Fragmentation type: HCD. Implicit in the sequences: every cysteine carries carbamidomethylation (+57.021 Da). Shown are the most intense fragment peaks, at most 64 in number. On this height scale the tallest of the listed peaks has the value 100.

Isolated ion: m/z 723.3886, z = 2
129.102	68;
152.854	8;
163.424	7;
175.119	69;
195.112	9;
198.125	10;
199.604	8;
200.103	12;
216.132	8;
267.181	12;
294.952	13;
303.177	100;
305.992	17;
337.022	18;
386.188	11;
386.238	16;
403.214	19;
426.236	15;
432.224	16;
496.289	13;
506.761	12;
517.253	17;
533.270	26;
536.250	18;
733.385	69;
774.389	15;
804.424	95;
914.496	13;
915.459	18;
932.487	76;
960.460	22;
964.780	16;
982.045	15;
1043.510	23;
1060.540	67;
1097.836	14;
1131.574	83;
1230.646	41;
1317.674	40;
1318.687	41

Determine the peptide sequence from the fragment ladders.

The neutral mass calculated from the precursor m/z 723.3886 and charge 2+ is 1444.763 Da.

y series, C-terminal end first, starting from the mass of water plus a proton (19.018):
y1 175.119: +156.101 = R
y2 303.177: +128.058 = Q
y3 432.224: +129.047 = E
y4 533.270: +101.046 = T
y6 733.385: +200.115 = a gap consistent with L/I + S, or T + V
y7 804.424: +71.039 = A
y8 932.487: +128.063 = Q
y9 1060.540: +128.053 = Q
y10 1131.574: +71.034 = A
y11 1230.646: +99.072 = V
y12 1317.674: +87.028 = S
Delta (MH+ - last y): 128.10 = K

The b-ion series, read from the N-terminus, with a start of 1.007 (one proton):
b2 216.132: +215.125 = a gap consistent with K + S
b4 386.238: +170.106 = a gap consistent with A + V, or G + L/I

These singly charged ions give only part of the sequence: KSVAQQA[200.115 Da]TEQR.

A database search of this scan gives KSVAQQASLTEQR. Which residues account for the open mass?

200.115: SL, 200.116 by calculation
The peptide's calculated mass is 1444.763 Da.

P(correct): 99%
Explained peaks: 175.119 is y1+; 303.177 is y2+; 432.224 is y3+; 533.270 is y4+; 733.385 is y6+; 804.424 is y7+; 932.487 is y8+; 1060.540 is y9+; 1131.574 is y10+; 1230.646 is y11+; 1317.674 is y12+; 216.132 is b2+; 386.238 is b4+; 915.459 is y8-NH3+; 1043.510 is y9-NH3+; 198.125 is b2-H2O+; 496.289 is b5-H2O+; 200.103 is internal-AQ; 1318.687 is y12+ isotope